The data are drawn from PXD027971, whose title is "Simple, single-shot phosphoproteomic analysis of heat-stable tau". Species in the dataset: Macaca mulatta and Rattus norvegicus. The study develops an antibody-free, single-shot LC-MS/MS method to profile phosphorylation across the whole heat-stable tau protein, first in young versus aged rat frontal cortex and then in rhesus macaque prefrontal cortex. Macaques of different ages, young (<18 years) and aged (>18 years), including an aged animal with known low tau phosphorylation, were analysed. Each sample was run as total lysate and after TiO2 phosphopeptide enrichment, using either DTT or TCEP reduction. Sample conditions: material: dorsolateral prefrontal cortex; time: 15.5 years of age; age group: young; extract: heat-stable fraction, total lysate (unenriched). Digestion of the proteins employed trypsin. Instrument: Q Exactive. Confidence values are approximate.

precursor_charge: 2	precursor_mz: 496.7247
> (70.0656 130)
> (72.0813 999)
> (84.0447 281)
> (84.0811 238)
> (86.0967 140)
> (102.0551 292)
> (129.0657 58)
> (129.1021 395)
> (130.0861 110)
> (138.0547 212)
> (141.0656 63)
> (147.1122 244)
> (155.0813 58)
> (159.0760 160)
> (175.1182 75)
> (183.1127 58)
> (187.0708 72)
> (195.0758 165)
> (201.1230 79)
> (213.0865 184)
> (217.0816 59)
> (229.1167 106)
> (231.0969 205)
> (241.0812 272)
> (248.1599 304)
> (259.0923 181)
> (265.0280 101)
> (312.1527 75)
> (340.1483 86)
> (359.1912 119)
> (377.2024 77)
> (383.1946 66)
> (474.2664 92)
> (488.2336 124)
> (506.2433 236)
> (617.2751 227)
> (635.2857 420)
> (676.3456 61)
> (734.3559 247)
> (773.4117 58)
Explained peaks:
147.11	y1
248.16	y2
377.20	y3
506.24	y4
635.29	y5
734.36	y6
259.09	b2
129.10	y1-18
130.09	y1-17
359.19	y3-18
488.23	y4-18
617.28	y5-18
241.08	b2-18
340.15	b3-18
102.06	a1
231.10	a2
201.12	int EV-28
229.12	int EV
72.08	imm V
84.04	imm E-18
84.08	imm K-17
Peptide candidates:
1. EEVEQ[+0.9840]ETK (confident, 99%)
Chemical formula: C40H65N9O20; Calculated mass: 991.4346 Da; Error: +0.3 ppm; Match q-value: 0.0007; Observed mass: 991.435 Da; Order taken from the database: none